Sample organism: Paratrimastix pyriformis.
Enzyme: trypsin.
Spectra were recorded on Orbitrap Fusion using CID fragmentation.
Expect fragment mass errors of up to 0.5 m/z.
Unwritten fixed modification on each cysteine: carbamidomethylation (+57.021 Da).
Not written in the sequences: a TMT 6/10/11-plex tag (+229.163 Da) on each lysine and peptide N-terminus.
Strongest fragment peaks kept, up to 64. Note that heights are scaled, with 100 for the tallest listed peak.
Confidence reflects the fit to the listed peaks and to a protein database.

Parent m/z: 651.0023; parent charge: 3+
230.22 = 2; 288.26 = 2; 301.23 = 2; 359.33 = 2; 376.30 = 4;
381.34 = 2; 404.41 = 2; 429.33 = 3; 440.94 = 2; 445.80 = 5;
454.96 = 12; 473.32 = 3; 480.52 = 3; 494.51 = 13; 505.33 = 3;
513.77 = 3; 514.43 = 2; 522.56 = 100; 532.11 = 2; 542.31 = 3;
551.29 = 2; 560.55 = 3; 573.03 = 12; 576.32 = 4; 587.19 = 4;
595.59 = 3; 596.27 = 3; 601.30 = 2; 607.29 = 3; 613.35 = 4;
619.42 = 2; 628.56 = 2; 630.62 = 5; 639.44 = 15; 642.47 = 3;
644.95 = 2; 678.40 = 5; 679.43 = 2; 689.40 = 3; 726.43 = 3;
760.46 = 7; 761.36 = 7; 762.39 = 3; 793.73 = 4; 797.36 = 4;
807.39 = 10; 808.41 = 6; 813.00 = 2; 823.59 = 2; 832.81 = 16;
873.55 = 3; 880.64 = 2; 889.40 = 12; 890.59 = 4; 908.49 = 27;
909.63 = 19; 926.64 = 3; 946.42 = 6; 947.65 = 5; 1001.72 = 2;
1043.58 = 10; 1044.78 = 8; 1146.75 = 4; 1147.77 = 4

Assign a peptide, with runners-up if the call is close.
YTLAETPGGACQNAIR - 0.99

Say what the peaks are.
473.32 y4
601.30 y5
889.40 y8
946.42 y9
1043.58 y10
522.56 y10++
573.03 y11++
607.29 b3
678.40 b4
807.39 b5
908.49 b6
454.96 b6++
832.81 b14++
679.43 b4 M+1
808.41 b5 M+1
890.59 y8 M+1
909.63 b6 M+1
1044.78 y10 M+1